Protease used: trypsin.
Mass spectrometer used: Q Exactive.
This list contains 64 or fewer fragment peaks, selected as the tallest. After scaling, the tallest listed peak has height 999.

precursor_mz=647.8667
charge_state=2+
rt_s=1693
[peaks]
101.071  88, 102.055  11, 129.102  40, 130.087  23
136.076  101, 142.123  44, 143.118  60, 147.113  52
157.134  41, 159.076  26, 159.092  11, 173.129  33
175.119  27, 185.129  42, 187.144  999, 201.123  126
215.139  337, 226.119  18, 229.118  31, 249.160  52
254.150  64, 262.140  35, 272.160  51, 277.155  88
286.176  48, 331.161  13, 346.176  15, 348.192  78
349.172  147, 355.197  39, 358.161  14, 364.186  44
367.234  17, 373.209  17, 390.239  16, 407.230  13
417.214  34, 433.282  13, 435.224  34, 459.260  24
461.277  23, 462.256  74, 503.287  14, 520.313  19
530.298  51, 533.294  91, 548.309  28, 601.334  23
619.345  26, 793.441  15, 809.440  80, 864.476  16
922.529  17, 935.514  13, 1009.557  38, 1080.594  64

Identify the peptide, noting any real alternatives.
TLASIYLAISDK [99%]

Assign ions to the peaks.
a(2) 187.144 | b(2) 215.139 | y(3) 349.172 | int. SI 201.123 | imm(Y) 136.076 | y(5) 533.294 | int. IY 277.155 | y(7) 809.440 | int. YLA 348.192 | y(4) 462.256 | int. LAS-H2O 254.150 | y(10) 1080.594 | y(1) 147.113 | int. IY-CO 249.160 | int. LAS 272.160 | b(3) 286.176 | int. SIY 364.186 | int. LA 185.129 | int. LA-CO 157.134 | y(1)-H2O 129.102 | b(4)-H2O 355.197 | y(9) 1009.557 | y(2) 262.140 | int. ASIY 435.224 | int. SI-CO 173.129 | int. AS 159.076 | y(1)-NH3 130.087 | int. IYLA 461.277 | b(4) 373.209 | y(8) 922.529 | int. IYL 390.239 | int. SIY-H2O 346.176 | y(3)-H2O 331.161